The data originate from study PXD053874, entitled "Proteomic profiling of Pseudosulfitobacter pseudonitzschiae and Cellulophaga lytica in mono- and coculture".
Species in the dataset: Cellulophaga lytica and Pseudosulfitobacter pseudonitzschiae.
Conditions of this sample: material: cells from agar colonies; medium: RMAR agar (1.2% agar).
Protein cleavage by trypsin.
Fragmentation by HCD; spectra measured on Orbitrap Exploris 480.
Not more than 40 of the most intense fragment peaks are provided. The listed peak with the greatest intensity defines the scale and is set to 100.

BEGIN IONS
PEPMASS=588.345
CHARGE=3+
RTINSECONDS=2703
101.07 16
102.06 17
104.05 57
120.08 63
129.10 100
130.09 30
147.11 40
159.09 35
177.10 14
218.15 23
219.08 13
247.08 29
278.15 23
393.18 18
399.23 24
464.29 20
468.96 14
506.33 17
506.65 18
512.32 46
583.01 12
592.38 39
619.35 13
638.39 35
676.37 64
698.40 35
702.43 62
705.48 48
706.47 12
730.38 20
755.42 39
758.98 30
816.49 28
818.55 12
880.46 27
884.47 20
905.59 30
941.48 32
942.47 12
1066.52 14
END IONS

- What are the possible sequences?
  MDIKEIQSLIKFVAK (near certain, 99%)

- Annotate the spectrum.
  y1 = 147.11 | y2 = 218.15 | y4 = 464.29 | y5 = 592.38 | y6 = 705.48 | y7 = 818.55 | y8 = 905.59 | y11++ = 638.39 | y12++ = 702.43 | y13++ = 758.98 | y14++ = 816.49 | b2 = 247.08 | b6 = 730.38 | y1-H2O = 129.10 | y1-NH3 = 130.09 | a2 = 219.08 | immonium Q = 101.07 | immonium E = 102.06 | immonium M = 104.05 | immonium F = 120.08

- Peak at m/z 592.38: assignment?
  At m/z 592.38 the ion is y5, which denotes the last 5 residues (KFVAK), charge 1+.

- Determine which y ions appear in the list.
  y1, y2, y4, y5, y6, y7, y8, y11, y12, y13 and y14.

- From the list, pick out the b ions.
  b2 and b6.

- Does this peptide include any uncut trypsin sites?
  2 (after K4 and K11).